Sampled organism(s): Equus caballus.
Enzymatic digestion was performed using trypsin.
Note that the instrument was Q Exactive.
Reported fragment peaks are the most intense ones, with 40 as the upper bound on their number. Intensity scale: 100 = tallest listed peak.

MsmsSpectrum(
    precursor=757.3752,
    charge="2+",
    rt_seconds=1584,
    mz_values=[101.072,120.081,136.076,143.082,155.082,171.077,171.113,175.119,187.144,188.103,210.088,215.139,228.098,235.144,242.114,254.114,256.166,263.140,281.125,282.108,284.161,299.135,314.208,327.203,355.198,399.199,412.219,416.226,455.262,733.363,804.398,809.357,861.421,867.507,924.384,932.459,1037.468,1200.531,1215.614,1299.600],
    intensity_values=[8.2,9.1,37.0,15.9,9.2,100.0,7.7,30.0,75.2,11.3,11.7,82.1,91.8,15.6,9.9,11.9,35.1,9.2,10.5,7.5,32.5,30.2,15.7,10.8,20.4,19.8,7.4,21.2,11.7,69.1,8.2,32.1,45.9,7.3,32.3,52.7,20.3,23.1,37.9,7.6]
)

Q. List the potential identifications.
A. TLVYLDGTTQSC[+57.0215]R (0.99)

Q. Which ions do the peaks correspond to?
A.
215.139  b2
187.144  a2
136.076  immonium Y
924.384  y8
809.357  y7
175.119  y1
1200.531  y10
1037.468  y9
314.208  b3
101.072  immonium Q
1299.600  y11